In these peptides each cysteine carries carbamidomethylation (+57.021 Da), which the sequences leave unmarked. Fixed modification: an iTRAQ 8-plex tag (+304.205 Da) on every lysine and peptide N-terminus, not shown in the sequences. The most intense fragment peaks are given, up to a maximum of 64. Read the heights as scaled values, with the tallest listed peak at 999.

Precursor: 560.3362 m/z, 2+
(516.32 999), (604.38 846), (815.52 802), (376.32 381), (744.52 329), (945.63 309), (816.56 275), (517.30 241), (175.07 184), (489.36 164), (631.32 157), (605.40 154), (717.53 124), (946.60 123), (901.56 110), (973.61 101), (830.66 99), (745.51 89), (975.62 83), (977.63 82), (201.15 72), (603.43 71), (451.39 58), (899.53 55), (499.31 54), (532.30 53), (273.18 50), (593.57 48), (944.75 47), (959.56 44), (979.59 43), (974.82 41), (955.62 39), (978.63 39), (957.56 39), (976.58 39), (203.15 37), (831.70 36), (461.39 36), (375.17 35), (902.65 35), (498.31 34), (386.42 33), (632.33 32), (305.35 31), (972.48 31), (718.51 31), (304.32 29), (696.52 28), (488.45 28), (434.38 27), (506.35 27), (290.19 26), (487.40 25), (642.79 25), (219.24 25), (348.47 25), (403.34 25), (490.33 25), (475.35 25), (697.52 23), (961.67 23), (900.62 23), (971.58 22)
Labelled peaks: y1 175.07, y2-NH3 273.18, y2 290.19, b1 376.32, y3 403.34, a2 461.39, b2 489.36, b2 13C 490.33, y4-H2O 498.31, y4-NH3 499.31, y4 516.32, y4 13C 517.30, b3 604.38, b3 13C 605.40, y5 631.32, y5 13C 632.33, b4 717.53, b4 13C 718.51, y6 744.52, y6 13C 745.51, b5 830.66, b5 13C 831.70, b6 945.63, b6 13C 946.60
Call: ALDLLDR
Posterior probability: 0.85
Not ruled out: AIDILDR, 0.10
These differ only by I and L, which have the same mass.
Modified residues: only the fixed ones
Monoisotopic mass: 1118.6602 Da
Error: -2.1 ppm
Backbone bonds with an ion: 6 of 6
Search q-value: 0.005
Residues whose order the peaks leave open: none

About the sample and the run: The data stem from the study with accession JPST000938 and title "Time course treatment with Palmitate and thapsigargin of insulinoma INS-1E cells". organism=Rattus rattus. The protease used was trypsin. Fragmentation by CID; spectra measured on LTQ Orbitrap Velos. Fragment m/z values are accurate only to about 0.5.